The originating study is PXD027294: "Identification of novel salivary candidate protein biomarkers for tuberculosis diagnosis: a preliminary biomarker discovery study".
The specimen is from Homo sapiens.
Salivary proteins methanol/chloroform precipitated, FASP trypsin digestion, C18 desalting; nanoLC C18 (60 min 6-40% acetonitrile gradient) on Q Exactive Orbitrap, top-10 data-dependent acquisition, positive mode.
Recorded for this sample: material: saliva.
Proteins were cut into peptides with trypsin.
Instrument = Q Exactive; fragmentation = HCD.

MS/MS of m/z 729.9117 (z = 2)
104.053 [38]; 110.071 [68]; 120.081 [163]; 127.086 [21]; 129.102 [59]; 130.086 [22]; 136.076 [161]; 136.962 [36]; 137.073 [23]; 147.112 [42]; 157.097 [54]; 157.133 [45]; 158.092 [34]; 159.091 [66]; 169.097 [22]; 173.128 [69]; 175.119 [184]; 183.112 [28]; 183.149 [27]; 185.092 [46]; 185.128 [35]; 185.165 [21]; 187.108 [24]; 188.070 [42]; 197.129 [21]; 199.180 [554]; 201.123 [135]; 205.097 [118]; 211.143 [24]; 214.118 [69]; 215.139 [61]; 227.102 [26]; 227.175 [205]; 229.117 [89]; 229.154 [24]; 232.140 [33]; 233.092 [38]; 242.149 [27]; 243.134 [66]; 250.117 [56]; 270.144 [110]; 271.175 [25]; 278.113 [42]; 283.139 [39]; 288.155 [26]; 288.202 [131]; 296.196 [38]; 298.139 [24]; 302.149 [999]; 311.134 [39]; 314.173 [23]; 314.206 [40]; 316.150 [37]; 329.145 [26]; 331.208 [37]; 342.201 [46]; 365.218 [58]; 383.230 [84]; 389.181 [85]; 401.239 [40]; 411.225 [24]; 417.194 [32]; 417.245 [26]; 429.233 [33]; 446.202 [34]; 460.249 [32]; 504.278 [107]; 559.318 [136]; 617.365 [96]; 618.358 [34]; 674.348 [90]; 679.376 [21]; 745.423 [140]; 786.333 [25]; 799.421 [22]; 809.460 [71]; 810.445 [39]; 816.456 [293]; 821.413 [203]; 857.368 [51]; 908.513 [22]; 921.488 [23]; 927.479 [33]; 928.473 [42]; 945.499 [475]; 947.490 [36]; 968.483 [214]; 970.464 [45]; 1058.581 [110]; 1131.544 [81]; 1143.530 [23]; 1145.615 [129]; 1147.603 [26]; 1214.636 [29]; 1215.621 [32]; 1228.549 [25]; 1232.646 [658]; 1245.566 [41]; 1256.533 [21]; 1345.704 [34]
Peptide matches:
1) LISSIEAQLSELR, probability 99%
Mods: none | Calculated mass: 1457.8090 Da | Precursor mass error: -0.1 ppm | Share of listed intensity explained: 49% | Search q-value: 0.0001 | Protein: Keratin, type I cytoskeletal 13 (KRT13, P13646) | Cleavage: one end was not made by the enzyme | Stretches of unproven order: none
Explained peaks: [(175.119, "y1 +R"), (288.202, "y2 +L"), (417.245, "y3 +E"), (504.278, "y4 +S"), (617.365, "y5 +L"), (745.423, "y6 +Q"), (816.456, "y7 +A"), (945.499, "y8 +E"), (1058.581, "y9 +I"), (1145.615, "y10 +S"), (1232.646, "y11 +S"), (227.175, "b2 +LI"), (314.206, "b3 +S"), (401.239, "b4 +S"), (158.092, "y1-17"), (271.175, "y2-17"), (928.473, "y8-17"), (1214.636, "y11-18"), (1215.621, "y11-17"), (296.196, "b3-18"), (383.230, "b4-18"), (199.180, "a2"), (173.128, "internal IS-28"), (183.112, "internal IS-18"), (201.123, "internal IS"), (215.139, "internal IE-28"), (242.149, "internal QL"), (243.134, "internal IE"), (270.144, "internal ISS-18"), (288.155, "internal ISS"), (311.134, "internal EAQ-18"), (314.173, "internal IEA"), (329.145, "internal EAQ"), (417.194, "internal SSIE")]